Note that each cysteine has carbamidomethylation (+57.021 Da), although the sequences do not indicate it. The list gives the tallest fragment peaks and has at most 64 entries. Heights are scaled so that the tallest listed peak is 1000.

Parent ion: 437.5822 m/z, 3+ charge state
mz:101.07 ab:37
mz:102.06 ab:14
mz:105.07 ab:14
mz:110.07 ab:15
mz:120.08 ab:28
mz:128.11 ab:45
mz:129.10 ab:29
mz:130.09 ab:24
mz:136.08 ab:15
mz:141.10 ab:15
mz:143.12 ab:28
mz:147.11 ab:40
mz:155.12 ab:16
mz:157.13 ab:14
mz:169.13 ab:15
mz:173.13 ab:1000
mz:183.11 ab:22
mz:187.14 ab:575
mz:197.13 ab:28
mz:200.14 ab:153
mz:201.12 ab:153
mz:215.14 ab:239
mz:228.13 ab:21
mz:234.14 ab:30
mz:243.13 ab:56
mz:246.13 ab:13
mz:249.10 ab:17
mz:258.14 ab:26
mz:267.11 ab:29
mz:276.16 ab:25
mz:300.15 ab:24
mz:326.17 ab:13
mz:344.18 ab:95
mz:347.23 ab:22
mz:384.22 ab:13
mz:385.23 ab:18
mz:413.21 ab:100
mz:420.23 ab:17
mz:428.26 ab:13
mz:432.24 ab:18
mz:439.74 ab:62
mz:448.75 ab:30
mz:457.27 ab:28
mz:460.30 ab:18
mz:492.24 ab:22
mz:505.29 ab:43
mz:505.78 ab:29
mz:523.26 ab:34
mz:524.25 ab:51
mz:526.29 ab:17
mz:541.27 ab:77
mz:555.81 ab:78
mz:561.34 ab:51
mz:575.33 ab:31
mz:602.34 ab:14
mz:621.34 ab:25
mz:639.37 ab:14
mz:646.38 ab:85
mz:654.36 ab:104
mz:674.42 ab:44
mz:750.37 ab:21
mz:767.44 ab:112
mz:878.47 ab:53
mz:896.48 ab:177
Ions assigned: y1 = 147.11 | y2 = 276.16 | y3 = 413.21 | y4 = 541.27 | y5 = 654.36 | y6 = 767.44 | y6^2+ = 384.22 | y7 = 896.48 | y7^2+ = 448.75 | y8^2+ = 505.29 | y9^2+ = 555.81 | b2 = 201.12 | y1-H2O = 129.10 | y1-NH3 = 130.09 | y2-H2O = 258.14 | y4-H2O = 523.26 | y4-NH3 = 524.25 | y7-H2O = 878.47 | y7-H2O^2+ = 439.74 | b2-H2O = 183.11 | b5-H2O = 526.29 | b6-H2O = 639.37 | a2 = 173.13 | int(IT-CO) = 187.14 | int(IT-H2O) = 197.13 | int(IT) = 215.14 | int(LE) = 243.13 | int(HE-H2O) = 249.10 | int(HE) = 267.11 | int(TLE-H2O) = 326.17 | int(TLE) = 344.18 | int(ITLE) = 457.27 | imm Q = 101.07 | imm E = 102.06 | imm H = 110.07
ID: SITLELIQHEK (99%)
PTMs: none
Molecular formula: C58H99N15O19
Precursor error: +0.5 ppm
Intensity explained: 80%
Bonds covered: 9 of 10
Protein's organism: Psylliodes chrysocephalus
Neutral mass: 1309.725 Da
Stretches of unproven order: S1-I2

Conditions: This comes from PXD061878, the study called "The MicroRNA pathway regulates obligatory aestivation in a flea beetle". The sample originates from Psylliodes chrysocephalus. Experimental condition: material: whole body, adult females (pool of 4). The enzyme used for digestion was trypsin. MS instrument: Q Exactive | fragmentation: HCD.